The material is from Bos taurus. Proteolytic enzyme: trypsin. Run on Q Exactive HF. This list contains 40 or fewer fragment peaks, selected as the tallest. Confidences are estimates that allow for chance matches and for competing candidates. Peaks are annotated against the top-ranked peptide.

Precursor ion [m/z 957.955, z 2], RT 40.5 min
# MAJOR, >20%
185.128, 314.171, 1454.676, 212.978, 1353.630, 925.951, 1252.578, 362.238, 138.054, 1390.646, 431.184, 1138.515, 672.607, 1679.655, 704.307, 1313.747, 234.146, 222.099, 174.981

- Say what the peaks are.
  234.146,y2 +SK
362.238,y3 +K
1138.515,y9
1252.578,y10 +N
1353.630,y11 +T
1454.676,y12 +T
185.128,b2 +IA
314.171,b3 +E
925.951,p-CH4SO++

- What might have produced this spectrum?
  - IAEFTTNLM[+15.9949]EEEEKSK, probability 0.99

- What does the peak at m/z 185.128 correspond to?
  The ion b2 gives the peak at m/z 185.128; it corresponds to the first 2 residues (IA), charge 1+.

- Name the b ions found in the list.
  b2 and b3.

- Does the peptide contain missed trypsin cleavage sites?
  The count is 1, after K14.

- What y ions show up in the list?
  y2, y3, y9, y10, y11 and y12.